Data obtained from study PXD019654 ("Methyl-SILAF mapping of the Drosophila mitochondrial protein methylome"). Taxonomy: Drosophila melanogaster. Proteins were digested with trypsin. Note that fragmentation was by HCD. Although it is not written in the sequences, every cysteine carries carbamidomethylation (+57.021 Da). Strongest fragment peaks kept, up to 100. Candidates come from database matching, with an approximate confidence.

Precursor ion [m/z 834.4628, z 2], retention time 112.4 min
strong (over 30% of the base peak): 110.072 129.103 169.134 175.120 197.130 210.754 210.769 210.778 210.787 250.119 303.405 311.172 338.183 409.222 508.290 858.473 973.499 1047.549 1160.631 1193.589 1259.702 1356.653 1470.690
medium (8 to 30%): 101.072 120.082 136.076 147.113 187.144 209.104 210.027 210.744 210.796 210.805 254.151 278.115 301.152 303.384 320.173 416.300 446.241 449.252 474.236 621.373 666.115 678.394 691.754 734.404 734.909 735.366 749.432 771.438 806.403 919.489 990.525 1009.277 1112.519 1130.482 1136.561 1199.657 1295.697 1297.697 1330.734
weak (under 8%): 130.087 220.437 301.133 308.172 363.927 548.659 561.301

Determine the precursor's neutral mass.
Evaluating 2 × (m/z − 1.00728) gives 1666.911 Da.

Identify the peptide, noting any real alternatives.
SLHAVIGALASSSGIER - confident

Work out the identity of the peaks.
ion	m/z
y11	1047.549
y12	1160.631
b5	508.290
b4	409.222
y1	175.120
b3	338.183
y13	1259.702
y10-NH3	973.499
imm(H)	110.072
y14	1330.734
y9	919.489
y8	806.403
b3-H2O	320.173
b6	621.373
y10	990.525
y7	735.366
b7	678.394
b8	749.432
y15 2+ isotope	734.909
y15 2+	734.404
y5	561.301
internal HAV	308.172

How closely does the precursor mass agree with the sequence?
From the calculated m/z, 834.4574, an error of +6.5 ppm follows.